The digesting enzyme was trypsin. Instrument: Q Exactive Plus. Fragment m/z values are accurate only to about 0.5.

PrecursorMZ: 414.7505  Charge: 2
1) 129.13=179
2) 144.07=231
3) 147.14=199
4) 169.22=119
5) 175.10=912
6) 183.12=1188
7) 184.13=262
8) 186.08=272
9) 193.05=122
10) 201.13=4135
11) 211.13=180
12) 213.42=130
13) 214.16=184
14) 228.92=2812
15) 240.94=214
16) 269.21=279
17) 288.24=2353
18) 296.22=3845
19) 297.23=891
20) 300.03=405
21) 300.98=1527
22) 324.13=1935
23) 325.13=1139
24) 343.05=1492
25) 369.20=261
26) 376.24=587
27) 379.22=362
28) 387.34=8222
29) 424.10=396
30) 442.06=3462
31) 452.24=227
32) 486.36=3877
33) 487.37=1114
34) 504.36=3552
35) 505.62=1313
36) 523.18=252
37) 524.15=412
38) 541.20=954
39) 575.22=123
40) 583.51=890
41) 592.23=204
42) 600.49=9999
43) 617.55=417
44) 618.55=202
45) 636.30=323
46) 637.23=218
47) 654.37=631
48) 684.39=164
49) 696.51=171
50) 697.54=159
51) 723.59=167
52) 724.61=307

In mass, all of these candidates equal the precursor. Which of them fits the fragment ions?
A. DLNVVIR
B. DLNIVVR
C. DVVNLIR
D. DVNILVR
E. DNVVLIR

Chosen: A (DLNVVIR). Ion matches (b and y): 11 for A, 7 for B, 4 for C, 4 for D and 5 for E.

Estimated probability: 99%
Matched peaks: 175.10 y1, 201.13 a2, 228.92 b2, 288.24 y2, 300.98 y5++, 343.05 b3, 369.20 y3-H2O, 387.34 y3, 424.10 b4-H2O, 442.06 b4, 486.36 y4, 487.37 y4 isotope, 523.18 b5-H2O, 524.15 b5-NH3, 541.20 b5, 600.49 y5, 636.30 b6-H2O, 654.37 b6